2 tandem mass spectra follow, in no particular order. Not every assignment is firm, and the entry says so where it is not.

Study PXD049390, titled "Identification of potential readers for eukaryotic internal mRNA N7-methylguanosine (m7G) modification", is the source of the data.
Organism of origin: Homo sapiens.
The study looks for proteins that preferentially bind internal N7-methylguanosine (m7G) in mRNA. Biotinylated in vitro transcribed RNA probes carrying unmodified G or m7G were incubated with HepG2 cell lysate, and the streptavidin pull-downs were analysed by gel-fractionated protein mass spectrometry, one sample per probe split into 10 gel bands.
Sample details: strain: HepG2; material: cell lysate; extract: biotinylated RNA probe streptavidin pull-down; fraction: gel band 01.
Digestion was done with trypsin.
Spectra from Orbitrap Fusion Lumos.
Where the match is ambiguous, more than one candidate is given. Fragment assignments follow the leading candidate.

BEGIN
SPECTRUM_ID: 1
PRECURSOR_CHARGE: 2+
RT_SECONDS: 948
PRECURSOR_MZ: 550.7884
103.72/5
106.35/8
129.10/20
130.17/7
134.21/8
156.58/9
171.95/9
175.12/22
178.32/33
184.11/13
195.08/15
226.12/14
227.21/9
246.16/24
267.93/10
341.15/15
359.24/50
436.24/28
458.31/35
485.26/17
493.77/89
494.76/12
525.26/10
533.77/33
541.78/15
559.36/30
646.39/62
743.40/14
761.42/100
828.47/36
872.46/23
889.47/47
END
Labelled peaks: y1 175.12, y2 246.16, y3 359.24, y4 458.31, y5 559.36, y6 646.39, y7 761.42, y8 889.47, y9²⁺ 493.77, y7-H2O 743.40, y8-NH3 872.46, y8-H2O²⁺ 436.24, y9-NH3²⁺ 485.26, b2-NH3 195.08, a2 184.11, precursor-H2O²⁺ 541.78, internal PQ 226.12, internal PQN(deam) 341.15
Best candidate: NPQN(deam)STVLAR (good)
Modifications: deamidation on N4
Calculated mass: 1099.5622 Da
Precursor mass error: +0.1 ppm
Cleavages seen: 9 of 9
Protein's organism: Homo sapiens
Precursor neutral mass: 1099.562 Da

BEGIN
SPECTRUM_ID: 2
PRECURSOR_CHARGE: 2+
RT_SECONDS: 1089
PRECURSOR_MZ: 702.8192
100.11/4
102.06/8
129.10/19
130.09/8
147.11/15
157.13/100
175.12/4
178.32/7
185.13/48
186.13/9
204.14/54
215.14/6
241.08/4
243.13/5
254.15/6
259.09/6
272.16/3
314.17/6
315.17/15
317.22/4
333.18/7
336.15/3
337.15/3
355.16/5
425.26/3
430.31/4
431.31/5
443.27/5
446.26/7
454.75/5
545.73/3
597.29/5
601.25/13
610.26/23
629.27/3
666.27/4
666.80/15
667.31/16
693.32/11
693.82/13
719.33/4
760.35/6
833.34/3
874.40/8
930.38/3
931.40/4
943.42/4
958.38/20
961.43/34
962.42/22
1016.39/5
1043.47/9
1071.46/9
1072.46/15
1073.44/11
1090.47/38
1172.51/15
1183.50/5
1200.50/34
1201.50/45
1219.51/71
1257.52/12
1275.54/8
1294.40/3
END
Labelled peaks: no ion series assigned
Best candidate: no confident match
Precursor neutral mass: 1403.624 Da